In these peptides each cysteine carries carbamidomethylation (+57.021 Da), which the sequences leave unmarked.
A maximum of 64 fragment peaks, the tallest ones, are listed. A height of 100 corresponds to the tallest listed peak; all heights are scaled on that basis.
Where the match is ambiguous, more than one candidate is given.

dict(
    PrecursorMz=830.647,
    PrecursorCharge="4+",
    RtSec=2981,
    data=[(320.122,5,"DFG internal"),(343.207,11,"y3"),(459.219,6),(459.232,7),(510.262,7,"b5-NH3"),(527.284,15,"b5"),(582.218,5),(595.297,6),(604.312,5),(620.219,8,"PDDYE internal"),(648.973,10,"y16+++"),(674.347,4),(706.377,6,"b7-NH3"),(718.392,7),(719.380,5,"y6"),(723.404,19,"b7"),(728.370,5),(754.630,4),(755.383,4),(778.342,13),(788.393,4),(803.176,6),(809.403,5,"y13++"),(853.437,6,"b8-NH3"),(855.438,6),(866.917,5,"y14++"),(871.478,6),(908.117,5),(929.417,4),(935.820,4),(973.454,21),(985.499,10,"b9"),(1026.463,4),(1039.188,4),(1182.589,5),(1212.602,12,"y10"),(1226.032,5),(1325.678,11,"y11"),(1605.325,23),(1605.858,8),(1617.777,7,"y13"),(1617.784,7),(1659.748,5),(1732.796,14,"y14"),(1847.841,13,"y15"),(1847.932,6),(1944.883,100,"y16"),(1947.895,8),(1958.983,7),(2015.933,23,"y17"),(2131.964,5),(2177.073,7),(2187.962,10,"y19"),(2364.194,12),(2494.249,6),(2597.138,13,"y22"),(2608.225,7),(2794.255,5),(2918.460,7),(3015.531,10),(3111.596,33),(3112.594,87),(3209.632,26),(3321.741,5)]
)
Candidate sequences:
- LAVENPVFDFGDAPDDYELNNQHNYVPAR | 0.90
Molecular formula: C148H211N39O49
Theoretical neutral mass: 3318.5218 Da
Bonds covered: 13 of 28
Protein: GEVED domain-containing protein (D1632_15945, A0A3M7LAN5)
Protein positions: 1441-1469

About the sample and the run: This one is from Chryseobacterium nematophagum. Sample details: material: culture supernatant (secreted proteins); genotype: wild type; time: overnight culture; extract: TCA precipitation. Enzyme used for proteolysis: trypsin. Acquisition instrument: timsTOF HT.